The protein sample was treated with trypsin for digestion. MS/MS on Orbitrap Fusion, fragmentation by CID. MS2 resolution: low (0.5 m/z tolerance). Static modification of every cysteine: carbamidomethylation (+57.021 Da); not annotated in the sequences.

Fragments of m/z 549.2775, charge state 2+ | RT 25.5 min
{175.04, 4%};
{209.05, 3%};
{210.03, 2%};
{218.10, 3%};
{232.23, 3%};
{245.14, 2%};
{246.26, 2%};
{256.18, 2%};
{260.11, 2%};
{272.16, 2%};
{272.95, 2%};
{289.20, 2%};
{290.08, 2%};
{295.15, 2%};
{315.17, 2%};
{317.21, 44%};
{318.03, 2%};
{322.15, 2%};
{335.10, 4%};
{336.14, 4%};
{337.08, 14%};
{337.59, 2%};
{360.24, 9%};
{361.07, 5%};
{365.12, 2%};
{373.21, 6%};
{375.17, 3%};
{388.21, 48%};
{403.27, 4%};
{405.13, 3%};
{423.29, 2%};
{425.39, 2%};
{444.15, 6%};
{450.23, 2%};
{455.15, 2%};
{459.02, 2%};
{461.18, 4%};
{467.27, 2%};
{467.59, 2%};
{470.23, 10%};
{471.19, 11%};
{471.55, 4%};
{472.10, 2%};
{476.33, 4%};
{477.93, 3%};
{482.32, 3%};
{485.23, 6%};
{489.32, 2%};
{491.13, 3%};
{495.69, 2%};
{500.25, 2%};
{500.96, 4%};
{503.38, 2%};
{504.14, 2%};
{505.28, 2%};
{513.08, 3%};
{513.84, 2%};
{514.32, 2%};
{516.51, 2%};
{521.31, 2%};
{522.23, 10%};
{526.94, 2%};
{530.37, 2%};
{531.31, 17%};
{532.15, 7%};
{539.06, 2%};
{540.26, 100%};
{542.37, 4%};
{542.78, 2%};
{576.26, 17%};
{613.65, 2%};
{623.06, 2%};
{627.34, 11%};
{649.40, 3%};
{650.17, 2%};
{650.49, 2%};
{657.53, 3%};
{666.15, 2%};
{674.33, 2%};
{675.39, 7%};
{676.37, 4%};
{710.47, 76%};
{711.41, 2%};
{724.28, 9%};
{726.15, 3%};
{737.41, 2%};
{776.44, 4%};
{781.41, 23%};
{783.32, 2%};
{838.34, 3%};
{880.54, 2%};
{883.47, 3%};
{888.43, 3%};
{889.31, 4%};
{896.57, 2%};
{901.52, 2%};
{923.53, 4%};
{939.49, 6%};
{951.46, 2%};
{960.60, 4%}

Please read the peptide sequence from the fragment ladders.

The neutral mass of the precursor (m/z 549.2775, 2+) is 1096.540 Da.

Start at 19.018 (water plus a proton) and follow the y series from the C-terminus:
y? 471.19: +452.17 = an unread stretch
y? 542.37: +71.18 = A
y? 710.47: +168.10 = a gap that could be A + P
y? 781.41: +70.94 = A
y? 880.54: +99.13 = V
Final y -> MH+: 217.01 = a gap that could be C(+57.02) + G

b series, reading in from the N-terminus, initial value a proton (1.007):
b2 218.10: +217.09 = a gap that could be C(+57.02) + G
b3 317.21: +99.11 = V
b4 388.21: +71.00 = A
b5 485.23: +97.02 = P
b7 627.34: +142.11 = a mass that would fit A + A
b8 724.28: +96.94 = P
b10 923.53: +199.25 = a gap that could be A + K/Q
From the last b ion to the whole peptide (MH+, less water): 156.01 = R

The complement of y 542.37 lies 70.96 from b 485.23: A

These singly charged ions give only part of the sequence: (217.09 Da)VAPAAP(199.25 Da)R.

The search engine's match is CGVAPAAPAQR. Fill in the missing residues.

- C[+57.0215]G: calculated 217.052, observed 217.09
- AQ: calculated 199.096, observed 199.25
Total: 1096.545 Da calculated, 1096.540 Da from the precursor.

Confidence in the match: firm
Fragment ions: p-H2O^2+ 540.26; y7 710.47; b4 388.21; b3 317.21; y8 781.41; b7 627.34; y4 471.19; a4 360.24; b8 724.28; b5 485.23; b10 923.53; y5 542.37; b2 218.10; a3 289.20; y9 880.54; y7 isotope 711.41